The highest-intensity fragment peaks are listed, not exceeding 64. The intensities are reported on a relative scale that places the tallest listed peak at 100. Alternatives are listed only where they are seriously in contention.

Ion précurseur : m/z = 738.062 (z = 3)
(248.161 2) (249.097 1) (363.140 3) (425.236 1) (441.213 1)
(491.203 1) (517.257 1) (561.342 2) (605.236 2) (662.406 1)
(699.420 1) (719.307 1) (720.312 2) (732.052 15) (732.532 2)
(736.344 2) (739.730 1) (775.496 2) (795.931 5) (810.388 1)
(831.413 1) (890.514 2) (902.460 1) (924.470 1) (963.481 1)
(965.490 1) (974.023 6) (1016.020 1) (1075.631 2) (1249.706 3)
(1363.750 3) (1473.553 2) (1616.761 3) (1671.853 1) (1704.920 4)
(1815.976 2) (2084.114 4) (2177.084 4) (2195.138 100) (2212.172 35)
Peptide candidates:
1. QHNQDLINSSK(+57.02)DLTVLTTK: strong
Modifications: carbamidomethylation on K11
Elemental formula: C93H158N28O34
Monoisotopic mass: 2211.1495 Da
Neutral mass: 2211.164 Da
Residues whose order the peaks leave open: N3-Q4, D5-L6, T14-T17, T18-K19
Identified fragments: y2 at 248.161; b2-NH3 at 249.097; b3-NH3 at 363.140; b4-NH3 at 491.203; b5-H2O at 605.236; y6 at 662.406; b6-NH3 at 719.307; prec-H2O+++ at 732.052; b6 at 736.344; y7 at 775.496; b7-H2O at 831.413; y8 at 890.514; b8 at 963.481; y17++ at 974.023; y9 at 1075.631; y11 at 1249.706; y12 at 1363.750; y15 at 1704.920; y16-NH3 at 1815.976; y18 at 2084.114; prec at 2212.172

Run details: The origin of the sample is Flavobacterium johnsoniae. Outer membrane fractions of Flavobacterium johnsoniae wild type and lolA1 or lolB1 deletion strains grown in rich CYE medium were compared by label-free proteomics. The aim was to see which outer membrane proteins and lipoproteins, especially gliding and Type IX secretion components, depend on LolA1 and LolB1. Digestion of the proteins employed trypsin. Which instrument? timsTOF Pro.